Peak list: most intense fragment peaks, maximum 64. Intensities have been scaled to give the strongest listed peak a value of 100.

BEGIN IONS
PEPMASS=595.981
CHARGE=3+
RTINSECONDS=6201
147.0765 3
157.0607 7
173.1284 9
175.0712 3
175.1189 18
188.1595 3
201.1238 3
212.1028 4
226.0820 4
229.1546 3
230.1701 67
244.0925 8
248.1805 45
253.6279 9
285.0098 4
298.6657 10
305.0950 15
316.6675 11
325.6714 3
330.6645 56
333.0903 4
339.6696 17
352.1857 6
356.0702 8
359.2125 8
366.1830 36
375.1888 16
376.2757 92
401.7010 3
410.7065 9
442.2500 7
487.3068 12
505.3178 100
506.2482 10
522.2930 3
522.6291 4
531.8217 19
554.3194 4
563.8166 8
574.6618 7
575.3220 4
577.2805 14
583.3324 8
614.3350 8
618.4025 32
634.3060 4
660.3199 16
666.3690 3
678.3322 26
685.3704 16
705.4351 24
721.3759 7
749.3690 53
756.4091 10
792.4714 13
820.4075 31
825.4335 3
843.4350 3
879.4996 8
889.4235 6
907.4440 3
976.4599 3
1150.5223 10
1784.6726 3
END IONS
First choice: [TMT6plex]-EM[Oxidation]ATAASSSSLEK[TMT6plex] - confident
PTMs: a TMT 6/10/11-plex tag on the N-terminus, oxidation on M2 and a TMT 6/10/11-plex tag on K13; Theoretical neutral mass: 1784.9232 Da; Share of listed intensity explained: 64%; Bonds covered: 12 of 12; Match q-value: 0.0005; Peptide ends: one end was not made by the enzyme
Annotated peaks:
147.0765 → internal-SS-28
157.0607 → internal-SS-18
173.1284 → internal-SL-28
175.0712 → internal-SS
201.1238 → internal-SL
230.1701 → tag ion
359.2125 → b1
375.1888 → internal-SSSL
376.2757 → y1
442.2500 → b2-64
487.3068 → y2-18
505.3178 → y2
506.2482 → b2
577.2805 → b3
614.3350 → b4-64
618.4025 → y3
660.3199 → b4-18
678.3322 → b4
685.3704 → b5-64
705.4351 → y4
721.3759 → a5
749.3690 → b5
756.4091 → b6-64
792.4714 → y5
820.4075 → b6
843.4350 → b7-64
879.4996 → y6
889.4235 → b7-18
907.4440 → b7
976.4599 → b8-18
1150.5223 → b10-18

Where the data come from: The specimen is from Homo sapiens. The sample: material: lung tissue; clinical group: never-smoker lung adenocarcinoma without EGFR or ALK alteration; extract: tryptic peptides, high-pH reversed-phase fraction, global proteome; fraction: 22. The digestion used trypsin. Recorded with HCD fragmentation (instrument: Q Exactive).